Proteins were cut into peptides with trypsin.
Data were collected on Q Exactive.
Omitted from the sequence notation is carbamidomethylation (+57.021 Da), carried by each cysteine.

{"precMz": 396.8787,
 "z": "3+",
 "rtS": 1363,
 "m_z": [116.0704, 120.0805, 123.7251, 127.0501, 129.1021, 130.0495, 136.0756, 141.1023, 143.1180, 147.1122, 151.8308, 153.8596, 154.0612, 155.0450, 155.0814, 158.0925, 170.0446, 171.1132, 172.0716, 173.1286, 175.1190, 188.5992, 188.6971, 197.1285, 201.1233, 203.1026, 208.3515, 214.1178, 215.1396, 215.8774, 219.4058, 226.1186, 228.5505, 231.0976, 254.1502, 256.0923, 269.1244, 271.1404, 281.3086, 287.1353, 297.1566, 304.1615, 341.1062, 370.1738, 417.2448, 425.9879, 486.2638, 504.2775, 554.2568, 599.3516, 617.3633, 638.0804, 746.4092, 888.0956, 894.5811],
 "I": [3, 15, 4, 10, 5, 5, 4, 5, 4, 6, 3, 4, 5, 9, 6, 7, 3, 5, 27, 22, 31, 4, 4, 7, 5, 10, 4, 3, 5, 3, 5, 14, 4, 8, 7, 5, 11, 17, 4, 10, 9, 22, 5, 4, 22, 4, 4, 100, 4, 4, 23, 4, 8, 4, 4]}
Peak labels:
mz,ion
175.12,y1 +R
304.16,y2 +E
417.24,y3 +I
504.28,y4 +S
617.36,y5 +I
746.41,y6 +E
172.07,b2 +GN
271.14,b3 +V
158.09,y1-NH3
287.14,y2-NH3
486.26,y4-H2O
599.35,y5-H2O
154.06,b2-H2O
155.05,b2-NH3
554.26,b6-H2O
143.12,int VA-CO
171.11,int VA
173.13,int IS-CO
201.12,int IS
203.10,int TE-CO
214.12,int NV
231.10,int TE
Candidates: {"GNVATEISIER": "almost certain"}
Chemical formula: C49H85N15O19
Calculated mass: 1187.6146 Da
Precursor mass error: -0.3 ppm
Order taken from the database: G1-N2, A4-T5